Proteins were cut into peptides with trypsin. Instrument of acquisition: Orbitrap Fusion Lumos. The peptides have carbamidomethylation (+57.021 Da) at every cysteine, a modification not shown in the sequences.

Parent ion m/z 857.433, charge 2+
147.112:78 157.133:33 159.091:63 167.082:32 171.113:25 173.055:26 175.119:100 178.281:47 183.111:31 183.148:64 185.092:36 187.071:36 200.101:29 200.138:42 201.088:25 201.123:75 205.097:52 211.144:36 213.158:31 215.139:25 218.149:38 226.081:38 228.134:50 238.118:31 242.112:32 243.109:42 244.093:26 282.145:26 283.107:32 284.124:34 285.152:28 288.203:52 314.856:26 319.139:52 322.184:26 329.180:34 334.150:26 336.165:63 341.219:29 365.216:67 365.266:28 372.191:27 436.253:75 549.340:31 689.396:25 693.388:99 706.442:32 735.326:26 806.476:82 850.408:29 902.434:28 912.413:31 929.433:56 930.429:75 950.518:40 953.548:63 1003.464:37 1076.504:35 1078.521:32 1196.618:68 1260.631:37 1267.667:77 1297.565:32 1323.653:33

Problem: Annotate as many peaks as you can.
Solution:
- 147.11: y1 +K
- 218.15: y2 +A
- 365.22: y3 +F
- 436.25: y4 +A
- 549.34: y5 +L
- 693.39: y7 +GS
- 806.48: y8 +L
- 953.55: y9 +F
- 1196.62: y11 +DQ
- 1267.67: y12 +A
- 205.10: b2 +FG
- 319.14: b3 +N
- 200.14: y2-H2O
- 201.12: y2-NH3
- 1003.46: b9-H2O
- 329.18: internal GSLA

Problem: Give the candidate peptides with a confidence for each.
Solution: FGNQADQFLGSLAFAK [0.99]

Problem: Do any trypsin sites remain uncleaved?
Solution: No missed sites.